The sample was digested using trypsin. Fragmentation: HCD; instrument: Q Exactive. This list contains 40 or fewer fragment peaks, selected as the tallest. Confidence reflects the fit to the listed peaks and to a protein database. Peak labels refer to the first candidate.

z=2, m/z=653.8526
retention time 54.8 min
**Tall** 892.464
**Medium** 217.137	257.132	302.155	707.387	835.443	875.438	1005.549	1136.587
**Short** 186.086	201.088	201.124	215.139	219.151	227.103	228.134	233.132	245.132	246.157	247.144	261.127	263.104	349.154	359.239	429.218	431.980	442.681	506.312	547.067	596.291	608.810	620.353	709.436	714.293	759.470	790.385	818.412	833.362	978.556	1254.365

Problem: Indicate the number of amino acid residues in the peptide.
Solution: Residue count: 12.

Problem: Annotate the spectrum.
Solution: {"y2 +AR": 246.157, "y3 +L": 359.239, "y4 +F": 506.312, "y5 +N": 620.353, "y6 +S": 707.387, "y7 +Q": 835.443, "y8 +G": 892.464, "y9 +L": 1005.549, "y10 +M": 1136.587, "b3 +GIM": 302.155, "y7-NH3": 818.412, "y8-NH3": 875.438, "internal-GQ": 186.086, "internal-IM-CO": 217.137, "internal-IM": 245.132, "internal-SNF": 349.154}

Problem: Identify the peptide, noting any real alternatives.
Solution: GIMLGQSNFLAR, confident

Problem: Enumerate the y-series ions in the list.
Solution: y2, y3, y4, y5, y6, y7, y8, y9 and y10.